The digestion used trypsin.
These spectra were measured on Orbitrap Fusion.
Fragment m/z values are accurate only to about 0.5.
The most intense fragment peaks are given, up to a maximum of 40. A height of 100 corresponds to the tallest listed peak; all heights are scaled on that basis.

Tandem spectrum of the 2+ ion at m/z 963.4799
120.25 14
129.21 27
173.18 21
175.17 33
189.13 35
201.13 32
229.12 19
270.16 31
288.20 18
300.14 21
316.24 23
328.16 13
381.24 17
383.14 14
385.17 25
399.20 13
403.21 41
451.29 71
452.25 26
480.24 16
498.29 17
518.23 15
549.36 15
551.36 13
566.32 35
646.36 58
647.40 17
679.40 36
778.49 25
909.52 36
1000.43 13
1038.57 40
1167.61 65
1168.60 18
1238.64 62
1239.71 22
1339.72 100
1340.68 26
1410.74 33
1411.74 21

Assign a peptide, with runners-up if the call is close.
STVDLATAEEMVLDYIR (confident, 99%)

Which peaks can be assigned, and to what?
{"y1": 175.17, "b2": 189.13, "b3-H2O or y2-H2O": 270.16, "b3 or y2": 288.20, "b4-H2O": 385.17, "b4": 403.21, "y3": 451.29, "y3 13C": 452.25, "b5-H2O": 498.29, "y4-NH3": 549.36, "y4": 566.32, "y5": 679.40, "y6": 778.49, "y7": 909.52, "y8": 1038.57, "y9": 1167.61, "y9 13C": 1168.60, "y10": 1238.64, "y10 13C": 1239.71, "y11": 1339.72, "y11 13C": 1340.68, "y12": 1410.74, "y12 13C": 1411.74}